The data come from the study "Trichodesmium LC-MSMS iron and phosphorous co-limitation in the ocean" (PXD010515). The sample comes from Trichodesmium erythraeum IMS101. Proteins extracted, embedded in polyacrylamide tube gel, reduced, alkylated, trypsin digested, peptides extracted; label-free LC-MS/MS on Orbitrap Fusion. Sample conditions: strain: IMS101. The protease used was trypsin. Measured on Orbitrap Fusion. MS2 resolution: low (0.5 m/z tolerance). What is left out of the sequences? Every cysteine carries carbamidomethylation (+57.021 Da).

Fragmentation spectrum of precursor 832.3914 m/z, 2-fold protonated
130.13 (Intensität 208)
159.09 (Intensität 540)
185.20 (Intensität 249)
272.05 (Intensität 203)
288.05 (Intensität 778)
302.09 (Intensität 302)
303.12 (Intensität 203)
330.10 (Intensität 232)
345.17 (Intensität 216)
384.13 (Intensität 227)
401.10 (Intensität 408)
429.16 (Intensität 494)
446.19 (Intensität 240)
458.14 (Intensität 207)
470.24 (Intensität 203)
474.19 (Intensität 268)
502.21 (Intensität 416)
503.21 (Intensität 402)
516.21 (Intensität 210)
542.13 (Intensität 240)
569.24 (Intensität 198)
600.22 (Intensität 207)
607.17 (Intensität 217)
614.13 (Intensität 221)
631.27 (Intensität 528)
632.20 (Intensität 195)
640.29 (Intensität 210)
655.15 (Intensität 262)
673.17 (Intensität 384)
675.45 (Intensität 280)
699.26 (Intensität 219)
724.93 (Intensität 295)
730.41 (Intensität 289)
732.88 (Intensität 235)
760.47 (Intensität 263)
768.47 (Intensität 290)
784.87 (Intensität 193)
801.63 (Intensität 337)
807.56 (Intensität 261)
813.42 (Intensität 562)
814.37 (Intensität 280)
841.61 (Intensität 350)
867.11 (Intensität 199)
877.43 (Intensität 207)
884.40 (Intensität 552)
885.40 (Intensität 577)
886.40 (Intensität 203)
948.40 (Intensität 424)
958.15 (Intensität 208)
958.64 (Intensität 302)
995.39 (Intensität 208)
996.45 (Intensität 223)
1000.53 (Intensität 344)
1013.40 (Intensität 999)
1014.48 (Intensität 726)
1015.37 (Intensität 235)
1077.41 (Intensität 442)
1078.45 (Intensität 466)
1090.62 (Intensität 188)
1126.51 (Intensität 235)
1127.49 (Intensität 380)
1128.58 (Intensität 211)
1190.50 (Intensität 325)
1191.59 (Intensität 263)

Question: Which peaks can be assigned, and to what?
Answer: y2 +QR (303.12), y4 +QA (502.21), y5 +E (631.27), y6 +V (730.41), y7 +M[+15.9949] (877.43), y8 +A (948.40), y9 +E (1077.41), y10 +L (1190.50), b3 +TAD (288.05), b4 +W (474.19), b5-H2O (569.24), b6-NH3 (699.26), a4 (446.19), immonium W (159.09), y5 isotope (632.20), y10 isotope (1191.59)

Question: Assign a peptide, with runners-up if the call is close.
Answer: {"TADWLEAM[+15.9949]VEQAQR": "99%"}

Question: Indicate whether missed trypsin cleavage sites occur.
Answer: Zero.